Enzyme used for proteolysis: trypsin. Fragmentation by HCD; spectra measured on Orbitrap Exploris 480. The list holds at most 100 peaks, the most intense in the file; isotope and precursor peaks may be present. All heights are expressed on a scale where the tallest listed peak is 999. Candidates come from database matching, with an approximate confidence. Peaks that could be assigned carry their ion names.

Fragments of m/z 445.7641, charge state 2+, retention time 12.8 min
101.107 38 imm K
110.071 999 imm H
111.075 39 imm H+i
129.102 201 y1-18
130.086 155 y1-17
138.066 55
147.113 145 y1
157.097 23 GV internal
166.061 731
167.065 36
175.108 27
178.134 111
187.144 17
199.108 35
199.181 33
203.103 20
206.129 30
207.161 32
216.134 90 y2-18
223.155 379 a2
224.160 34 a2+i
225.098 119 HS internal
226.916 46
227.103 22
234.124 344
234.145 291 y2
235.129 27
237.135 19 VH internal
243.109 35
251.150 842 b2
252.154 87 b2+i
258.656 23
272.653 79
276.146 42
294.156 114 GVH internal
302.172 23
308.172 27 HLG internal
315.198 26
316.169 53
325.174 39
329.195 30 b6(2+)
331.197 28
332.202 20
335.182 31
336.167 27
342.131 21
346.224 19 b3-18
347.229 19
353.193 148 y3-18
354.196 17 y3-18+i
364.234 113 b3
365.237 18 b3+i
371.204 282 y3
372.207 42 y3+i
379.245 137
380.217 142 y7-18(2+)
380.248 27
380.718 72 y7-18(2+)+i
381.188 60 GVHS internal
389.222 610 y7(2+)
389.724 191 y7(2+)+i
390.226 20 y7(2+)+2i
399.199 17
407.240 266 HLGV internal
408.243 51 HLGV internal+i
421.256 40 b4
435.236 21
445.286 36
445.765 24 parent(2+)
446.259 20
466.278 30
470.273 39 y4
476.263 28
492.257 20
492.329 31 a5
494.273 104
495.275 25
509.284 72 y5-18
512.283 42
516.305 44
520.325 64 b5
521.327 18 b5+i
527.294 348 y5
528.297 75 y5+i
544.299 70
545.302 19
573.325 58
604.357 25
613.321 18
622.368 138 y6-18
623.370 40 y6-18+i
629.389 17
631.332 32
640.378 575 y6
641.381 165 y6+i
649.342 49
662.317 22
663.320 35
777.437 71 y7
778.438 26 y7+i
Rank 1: IHLGVHSK
Posterior probability: 99%
Error: +0.3 ppm
Matched intensity: 72%
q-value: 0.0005
Observed mass: 889.514 Da
Order taken from the database: none